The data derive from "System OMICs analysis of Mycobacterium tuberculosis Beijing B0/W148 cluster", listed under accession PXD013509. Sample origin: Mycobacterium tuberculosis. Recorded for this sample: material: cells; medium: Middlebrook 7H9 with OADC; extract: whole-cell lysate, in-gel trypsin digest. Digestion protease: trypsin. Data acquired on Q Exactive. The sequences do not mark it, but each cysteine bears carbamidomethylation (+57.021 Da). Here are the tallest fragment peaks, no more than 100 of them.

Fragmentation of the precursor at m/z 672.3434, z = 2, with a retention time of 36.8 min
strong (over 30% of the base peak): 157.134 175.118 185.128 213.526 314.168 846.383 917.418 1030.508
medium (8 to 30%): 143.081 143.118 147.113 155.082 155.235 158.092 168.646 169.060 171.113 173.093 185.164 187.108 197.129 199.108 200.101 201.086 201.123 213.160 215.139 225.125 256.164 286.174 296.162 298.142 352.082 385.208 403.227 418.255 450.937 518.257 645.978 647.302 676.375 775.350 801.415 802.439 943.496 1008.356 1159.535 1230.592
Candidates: {"IAELAAQEDLDR": 0.99}
Chemical formula: C56H94N16O22; Cleavages seen: 10 of 11; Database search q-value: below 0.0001; Observed mass: 1342.672 Da; Residues whose order the peaks leave open: L10-D11
Ion assignments: 143.081 internal AA, 157.134 a2+, 158.092 y1-NH3+, 175.118 y1+, 185.128 b2+, 200.101 internal AQ, 201.086 internal AE, 256.164 internal LAA, 286.174 a3+, 296.162 b3-H2O+, 314.168 b3+, 385.208 internal AELA, 403.227 y3+, 518.257 y4+, 647.302 y5+, 775.350 y6+, 846.383 y7+, 917.418 y8+, 1030.508 y9+, 1159.535 y10+, 1230.592 y11+